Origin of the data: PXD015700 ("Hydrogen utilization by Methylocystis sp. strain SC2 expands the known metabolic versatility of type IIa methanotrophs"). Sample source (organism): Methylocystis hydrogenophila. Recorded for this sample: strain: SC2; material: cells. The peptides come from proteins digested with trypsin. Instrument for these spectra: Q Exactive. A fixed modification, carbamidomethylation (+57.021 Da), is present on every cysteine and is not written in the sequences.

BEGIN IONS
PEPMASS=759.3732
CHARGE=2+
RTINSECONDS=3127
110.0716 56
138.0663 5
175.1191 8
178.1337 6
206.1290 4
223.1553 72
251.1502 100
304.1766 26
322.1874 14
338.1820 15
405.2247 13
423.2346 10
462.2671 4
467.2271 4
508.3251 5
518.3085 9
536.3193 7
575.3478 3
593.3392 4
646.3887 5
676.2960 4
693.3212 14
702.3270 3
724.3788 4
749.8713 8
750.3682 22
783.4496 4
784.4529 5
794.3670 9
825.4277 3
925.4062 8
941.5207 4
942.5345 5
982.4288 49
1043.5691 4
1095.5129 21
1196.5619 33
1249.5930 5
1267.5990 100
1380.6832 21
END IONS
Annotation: 110.0716 Imm-H, 175.1191 y1, 223.1553 a2, 251.1502 b2, 304.1766 b3-H2O, 322.1874 b3, 338.1820 y2, 405.2247 b4-H2O, 423.2346 b4, 467.2271 y3, 508.3251 a5, 518.3085 b5-H2O, 536.3193 b5, 593.3392 b6, 676.2960 y5-NH3, 693.3212 y5, 724.3788 b7, 750.3682 prec-H2O++, 794.3670 y6, 825.4277 b8, 925.4062 y7, 982.4288 y8, 1095.5129 y9, 1196.5619 y10, 1249.5930 y11-H2O, 1267.5990 y11, 1380.6832 y12
Best hit: HLATLGMTPEEYR
Estimated probability: 99%
Mods: none | Chemical formula: C66H104N18O21S | Calculated mass: 1516.7344 Da | Error: -1.7 ppm | Order not shown by the fragments: P9-E10